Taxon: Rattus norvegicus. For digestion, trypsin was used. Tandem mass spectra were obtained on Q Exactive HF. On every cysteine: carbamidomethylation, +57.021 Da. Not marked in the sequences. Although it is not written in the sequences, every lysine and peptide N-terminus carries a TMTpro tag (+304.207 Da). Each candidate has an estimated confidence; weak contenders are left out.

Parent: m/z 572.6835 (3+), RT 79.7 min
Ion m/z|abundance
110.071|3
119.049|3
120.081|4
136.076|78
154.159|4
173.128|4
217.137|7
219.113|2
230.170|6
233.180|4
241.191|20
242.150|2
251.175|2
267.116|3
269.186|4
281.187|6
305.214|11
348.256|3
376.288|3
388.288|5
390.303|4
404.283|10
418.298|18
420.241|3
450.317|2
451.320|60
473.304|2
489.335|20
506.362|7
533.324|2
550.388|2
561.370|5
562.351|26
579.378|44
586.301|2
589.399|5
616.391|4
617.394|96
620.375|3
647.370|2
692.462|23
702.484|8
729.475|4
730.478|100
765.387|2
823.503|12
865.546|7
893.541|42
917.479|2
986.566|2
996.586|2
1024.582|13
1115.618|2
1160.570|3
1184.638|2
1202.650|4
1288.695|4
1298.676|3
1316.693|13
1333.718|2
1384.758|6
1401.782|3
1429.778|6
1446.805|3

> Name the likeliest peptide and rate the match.
IAQLYMIQK (confidence 0.99)

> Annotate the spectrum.
451.32 y1 +K, 579.38 y2 +Q, 692.46 y3 +I, 823.50 y4 +M, 986.57 y5 +Y, 418.30 b1 +I, 489.34 b2 +A, 617.39 b3 +Q, 730.48 b4 +L, 893.54 b5 +Y, 1024.58 b6 +M, 561.37 y2-H2O, 562.35 y2-NH3, 390.30 a1, 589.40 a3, 702.48 a4, 865.55 a5, 996.59 a6, 242.15 internal QL, 136.08 imm. Y, 305.21 intact tag

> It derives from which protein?
Phosphatidylinositol transfer protein, membrane-associated 2 (Pitpnm2, A0A8I6AUE0), residues 19 to 27.

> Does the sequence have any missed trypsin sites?
No site was missed.